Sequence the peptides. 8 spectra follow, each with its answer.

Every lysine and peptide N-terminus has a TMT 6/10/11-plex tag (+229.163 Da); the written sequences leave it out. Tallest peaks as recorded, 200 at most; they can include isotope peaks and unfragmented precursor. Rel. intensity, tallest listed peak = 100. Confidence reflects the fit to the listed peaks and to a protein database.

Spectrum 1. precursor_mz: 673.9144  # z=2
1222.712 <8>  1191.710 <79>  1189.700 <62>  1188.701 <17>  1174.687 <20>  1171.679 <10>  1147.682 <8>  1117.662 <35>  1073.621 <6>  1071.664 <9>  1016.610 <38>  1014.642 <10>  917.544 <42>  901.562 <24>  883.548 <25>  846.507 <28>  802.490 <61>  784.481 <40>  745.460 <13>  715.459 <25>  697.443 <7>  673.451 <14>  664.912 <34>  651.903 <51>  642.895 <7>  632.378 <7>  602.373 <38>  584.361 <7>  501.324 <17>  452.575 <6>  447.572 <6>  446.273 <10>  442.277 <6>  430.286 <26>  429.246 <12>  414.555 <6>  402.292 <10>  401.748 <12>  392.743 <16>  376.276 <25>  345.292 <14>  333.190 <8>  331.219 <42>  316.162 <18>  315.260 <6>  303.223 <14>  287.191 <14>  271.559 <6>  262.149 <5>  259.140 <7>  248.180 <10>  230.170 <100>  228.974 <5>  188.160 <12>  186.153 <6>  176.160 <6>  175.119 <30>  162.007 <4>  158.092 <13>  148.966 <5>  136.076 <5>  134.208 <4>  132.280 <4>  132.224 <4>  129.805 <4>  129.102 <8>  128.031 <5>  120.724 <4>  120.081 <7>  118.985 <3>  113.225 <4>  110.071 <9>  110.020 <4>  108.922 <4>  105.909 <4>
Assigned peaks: y1 +R (175.12) | y3 +GT (333.19) | y4 +L (446.27) | y6 +SV (632.38) | y7 +L (745.46) | y8 +T (846.51) | y9 +A (917.54) | y10 +V (1016.61) | b1 +T (331.22) | b2 +V (430.29) | b3 +A (501.32) | b4 +T (602.37) | b5 +L (715.46) | b6 +S (802.49) | b7 +V (901.56) | b8 +L (1014.64) | b9 +G (1071.66) | y1-NH3 (158.09) | y2-NH3 (259.14) | y3-NH3 (316.16) | y4-NH3 (429.25) | b4-H2O (584.36) | b5-H2O (697.44) | b6-H2O (784.48) | b7-H2O (883.55) | a1 (303.22) | a2 (402.29) | p-H2O++ (664.91) | whole tag (230.17)
Candidates:
1) TVATLSVLGTR [secure, 99%]

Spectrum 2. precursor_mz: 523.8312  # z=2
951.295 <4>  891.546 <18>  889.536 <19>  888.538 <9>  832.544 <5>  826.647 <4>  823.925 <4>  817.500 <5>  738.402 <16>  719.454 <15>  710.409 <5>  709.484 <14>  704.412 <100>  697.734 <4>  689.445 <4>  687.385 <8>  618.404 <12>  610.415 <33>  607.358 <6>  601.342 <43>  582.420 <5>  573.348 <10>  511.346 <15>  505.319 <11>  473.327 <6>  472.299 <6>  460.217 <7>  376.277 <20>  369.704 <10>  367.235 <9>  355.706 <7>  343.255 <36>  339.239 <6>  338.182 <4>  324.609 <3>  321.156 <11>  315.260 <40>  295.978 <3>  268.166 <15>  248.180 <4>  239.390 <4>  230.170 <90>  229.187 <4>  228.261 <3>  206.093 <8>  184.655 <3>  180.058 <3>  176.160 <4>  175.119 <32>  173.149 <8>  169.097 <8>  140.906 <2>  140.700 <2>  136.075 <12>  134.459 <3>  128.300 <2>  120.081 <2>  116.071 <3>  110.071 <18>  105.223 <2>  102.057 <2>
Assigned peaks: y1 +R (175.12) | y2 +Y (338.18) | y5 +AVV (607.36) | y6 +P (704.41) | b1 +I (343.26) | b3 +PA (511.35) | b4 +V (610.42) | b5 +V (709.48) | y2-NH3 (321.16) | y6-NH3 (687.39) | a1 (315.26) | a4 (582.42) | internal-PA (169.10) | internal-PAV (268.17) | internal-PAVV (367.24) | imm Y (136.08) | whole tag (230.17)
Candidates:
1) IPAVVYR [secure, 98%]

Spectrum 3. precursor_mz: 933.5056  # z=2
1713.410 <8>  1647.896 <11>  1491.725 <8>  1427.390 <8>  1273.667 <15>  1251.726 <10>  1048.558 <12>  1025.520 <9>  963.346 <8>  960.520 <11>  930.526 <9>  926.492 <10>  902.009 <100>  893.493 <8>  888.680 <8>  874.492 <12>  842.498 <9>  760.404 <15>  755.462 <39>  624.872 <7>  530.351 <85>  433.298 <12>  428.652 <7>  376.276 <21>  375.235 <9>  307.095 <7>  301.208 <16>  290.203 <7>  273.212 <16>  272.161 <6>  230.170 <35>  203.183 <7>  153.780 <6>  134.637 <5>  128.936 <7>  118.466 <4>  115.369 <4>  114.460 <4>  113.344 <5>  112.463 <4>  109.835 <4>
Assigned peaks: y1 +K (376.28) | y2 +G (433.30) | y3 +P (530.35) | y5 +PQ (755.46) | y6 +S (842.50) | b1 +A (301.21) | b6-CH4SO (760.40) | b8-CH4SO (960.52) | a1 (273.21) | whole tag (230.17)
Candidates:
1) AM[Oxidation]STTSISSPQPGK [probable, 90%]

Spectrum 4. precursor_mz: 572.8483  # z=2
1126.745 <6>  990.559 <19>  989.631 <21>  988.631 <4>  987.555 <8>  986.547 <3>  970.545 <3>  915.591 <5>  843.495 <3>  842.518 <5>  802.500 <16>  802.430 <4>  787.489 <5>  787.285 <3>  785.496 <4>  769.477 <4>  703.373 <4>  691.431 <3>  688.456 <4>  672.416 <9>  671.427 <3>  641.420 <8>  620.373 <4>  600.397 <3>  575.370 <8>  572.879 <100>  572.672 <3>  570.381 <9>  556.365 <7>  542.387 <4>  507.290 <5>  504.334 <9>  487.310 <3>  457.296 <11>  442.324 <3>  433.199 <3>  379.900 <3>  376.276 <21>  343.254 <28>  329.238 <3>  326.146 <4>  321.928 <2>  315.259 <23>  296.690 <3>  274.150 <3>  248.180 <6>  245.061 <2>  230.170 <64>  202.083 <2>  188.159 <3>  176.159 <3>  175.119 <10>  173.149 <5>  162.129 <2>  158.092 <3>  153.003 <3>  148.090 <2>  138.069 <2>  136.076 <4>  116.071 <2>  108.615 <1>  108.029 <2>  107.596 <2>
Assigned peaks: y1 +R (175.12) | y6 (703.37) | b1 +L (343.25) | b2 +V (442.32) | b4 +ET (672.42) | b5 +L (785.50) | b6 +G (842.52) | y1-NH3 (158.09) | a1 (315.26) | whole tag (230.17)
Candidates:
1) LVETLGQR [probable, 95%]

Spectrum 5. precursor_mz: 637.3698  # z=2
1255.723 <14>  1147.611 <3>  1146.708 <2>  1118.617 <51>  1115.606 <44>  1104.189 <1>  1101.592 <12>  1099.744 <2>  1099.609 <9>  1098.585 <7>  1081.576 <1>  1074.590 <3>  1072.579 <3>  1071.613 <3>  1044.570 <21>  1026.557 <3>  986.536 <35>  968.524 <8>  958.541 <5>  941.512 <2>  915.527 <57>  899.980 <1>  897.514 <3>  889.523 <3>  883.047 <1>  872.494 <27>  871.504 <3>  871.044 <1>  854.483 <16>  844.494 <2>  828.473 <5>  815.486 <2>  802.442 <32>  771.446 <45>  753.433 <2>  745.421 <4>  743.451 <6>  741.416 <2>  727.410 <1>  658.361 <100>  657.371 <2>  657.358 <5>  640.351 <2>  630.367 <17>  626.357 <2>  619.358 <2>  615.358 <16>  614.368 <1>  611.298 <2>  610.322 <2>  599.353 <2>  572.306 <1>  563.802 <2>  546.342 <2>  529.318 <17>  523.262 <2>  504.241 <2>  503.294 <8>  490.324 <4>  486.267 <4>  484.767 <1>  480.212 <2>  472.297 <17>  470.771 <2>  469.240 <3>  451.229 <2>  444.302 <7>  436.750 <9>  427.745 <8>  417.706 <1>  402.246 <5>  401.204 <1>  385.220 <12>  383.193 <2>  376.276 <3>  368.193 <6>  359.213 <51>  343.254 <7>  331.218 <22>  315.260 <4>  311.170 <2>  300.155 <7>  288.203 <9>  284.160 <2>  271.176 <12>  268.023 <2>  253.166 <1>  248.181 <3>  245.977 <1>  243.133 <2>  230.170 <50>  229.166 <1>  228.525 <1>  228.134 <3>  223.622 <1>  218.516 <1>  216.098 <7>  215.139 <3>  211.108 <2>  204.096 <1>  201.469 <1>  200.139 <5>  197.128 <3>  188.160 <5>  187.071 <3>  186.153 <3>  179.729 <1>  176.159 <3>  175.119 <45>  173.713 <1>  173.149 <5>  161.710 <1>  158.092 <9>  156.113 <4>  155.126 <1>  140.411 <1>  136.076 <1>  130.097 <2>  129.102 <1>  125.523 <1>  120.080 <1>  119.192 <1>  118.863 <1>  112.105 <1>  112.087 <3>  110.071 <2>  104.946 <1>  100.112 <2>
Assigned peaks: y1 +R (175.12) | y2 +L (288.20) | y3 +N (402.25) | y4 +T (503.29) | y6 +EI (745.42) | y7 +G (802.44) | y8 +L (915.53) | b1 +E (359.21) | b2 +L (472.30) | b3 +G (529.32) | b4 +E (658.36) | b5 +I (771.45) | b6 +T (872.49) | b7 +N (986.54) | y1-NH3 (158.09) | y2-NH3 (271.18) | y3-NH3 (385.22) | y4-NH3 (486.27) | y5-NH3 (599.35) | y6-H2O (727.41) | y8-H2O (897.51) | b4-H2O (640.35) | b5-H2O (753.43) | b6-H2O (854.48) | b7-H2O (968.52) | a1 (331.22) | a2 (444.30) | a4 (630.37) | a5 (743.45) | a6 (844.49) | a7 (958.54) | internal-GE (187.07) | internal-IT-H2O (197.13) | internal-NL-CO (200.14) | internal-IT (215.14) | internal-TN (216.10) | internal-NL (228.13) | internal-EI (243.13) | internal-LGE (300.16) | internal-GEIT (401.20) | imm R-NH3 (112.09) | whole tag (230.17)
Candidates:
1) ELGEITNLR [secure, 99%]

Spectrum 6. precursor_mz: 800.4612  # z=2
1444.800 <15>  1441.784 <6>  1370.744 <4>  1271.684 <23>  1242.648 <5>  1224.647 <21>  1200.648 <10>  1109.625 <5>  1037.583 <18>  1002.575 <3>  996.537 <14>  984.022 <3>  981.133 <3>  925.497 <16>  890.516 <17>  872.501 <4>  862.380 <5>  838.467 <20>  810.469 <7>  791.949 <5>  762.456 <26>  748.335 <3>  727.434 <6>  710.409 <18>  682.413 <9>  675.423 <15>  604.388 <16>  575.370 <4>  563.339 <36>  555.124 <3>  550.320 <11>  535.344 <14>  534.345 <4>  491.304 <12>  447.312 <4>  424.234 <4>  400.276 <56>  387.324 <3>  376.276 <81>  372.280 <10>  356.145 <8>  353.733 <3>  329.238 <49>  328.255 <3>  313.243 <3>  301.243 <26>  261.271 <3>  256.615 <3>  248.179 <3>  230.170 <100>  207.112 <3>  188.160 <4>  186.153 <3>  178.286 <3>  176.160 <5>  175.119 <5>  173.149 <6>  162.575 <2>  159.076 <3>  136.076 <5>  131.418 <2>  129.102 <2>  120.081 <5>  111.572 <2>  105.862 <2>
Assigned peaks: y1 +K (376.28) | y2 +D (491.30) | y3 +L (604.39) | y4 +A (675.42) | y5 +S (762.46) | y6 +Q (890.52) | y7 +F (1037.58) | y8 +Y (1200.65) | y9 +A (1271.68) | b1 +V (329.24) | b2 +A (400.28) | b3 +Y (563.34) | b4 +F (710.41) | b5 +Q (838.47) | b6 +S (925.50) | b7 +A (996.54) | b8 +L (1109.63) | b9 +D (1224.65) | y6-H2O (872.50) | a1 (301.24) | a2 (372.28) | a3 (535.34) | a4 (682.41) | a5 (810.47) | p-NH3++ (791.95) | internal-SA (159.08) | imm F (120.08) | imm Y (136.08) | whole tag (230.17)
Candidates:
1) VAYFQSALDK [secure, 99%]

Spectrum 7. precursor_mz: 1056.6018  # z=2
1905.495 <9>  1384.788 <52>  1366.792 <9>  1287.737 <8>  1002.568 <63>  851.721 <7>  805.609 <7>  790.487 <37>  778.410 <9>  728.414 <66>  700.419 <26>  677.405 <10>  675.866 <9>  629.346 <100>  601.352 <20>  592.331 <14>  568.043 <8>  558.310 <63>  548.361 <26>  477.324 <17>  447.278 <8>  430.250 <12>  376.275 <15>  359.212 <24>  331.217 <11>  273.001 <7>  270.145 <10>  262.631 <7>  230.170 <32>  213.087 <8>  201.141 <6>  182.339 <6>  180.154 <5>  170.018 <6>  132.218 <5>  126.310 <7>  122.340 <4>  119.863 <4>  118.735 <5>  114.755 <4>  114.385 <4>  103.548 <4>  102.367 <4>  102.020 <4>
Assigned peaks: y1 +K (376.28) | y2 +T (477.32) | y3 +A (548.36) | y4 +E (677.41) | y5 +L (790.49) | y7 +PD (1002.57) | y10 +ATL (1287.74) | y11 +P (1384.79) | b1 +E (359.21) | b2 +A (430.25) | b3 +Q (558.31) | b4 +A (629.35) | b5 +V (728.41) | y11-H2O (1366.79) | a1 (331.22) | a4 (601.35) | a5 (700.42) | internal-PD (213.09) | internal-PAT (270.15) | whole tag (230.17)
Candidates:
1) EAQAVPATLPDLEATK [secure, 99%]

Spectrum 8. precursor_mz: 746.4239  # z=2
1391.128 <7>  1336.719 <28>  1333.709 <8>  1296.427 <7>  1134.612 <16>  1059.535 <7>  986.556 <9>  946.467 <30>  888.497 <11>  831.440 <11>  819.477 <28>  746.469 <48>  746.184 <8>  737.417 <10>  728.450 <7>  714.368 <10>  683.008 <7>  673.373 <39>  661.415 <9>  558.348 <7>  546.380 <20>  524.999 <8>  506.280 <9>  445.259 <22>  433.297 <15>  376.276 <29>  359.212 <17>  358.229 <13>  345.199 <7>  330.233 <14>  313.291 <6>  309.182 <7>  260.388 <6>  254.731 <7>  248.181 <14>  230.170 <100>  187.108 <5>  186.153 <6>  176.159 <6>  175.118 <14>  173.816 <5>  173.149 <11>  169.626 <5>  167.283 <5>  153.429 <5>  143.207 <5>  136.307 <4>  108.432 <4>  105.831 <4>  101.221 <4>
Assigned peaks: y1 +K (376.28) | y2 +G (433.30) | y3 +I (546.38) | y4 +D (661.42) | y6 +SA (819.48) | y9 +SLD (1134.61) | b1 +Q (358.23) | b2 +S (445.26) | b3 +L (558.35) | b4 +D (673.37) | b6 +SA (831.44) | b7 +D (946.47) | b8 +I (1059.54) | a1 (330.23) | p-H2O++ (737.42) | whole tag (230.17)
Candidates:
1) QSLDSADIGK [secure, 99%]

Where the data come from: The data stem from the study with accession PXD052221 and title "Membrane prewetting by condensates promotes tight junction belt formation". Sample organism: Canis lupus familiaris. The protease here was trypsin. The instrument in this experiment was Orbitrap Fusion Lumos.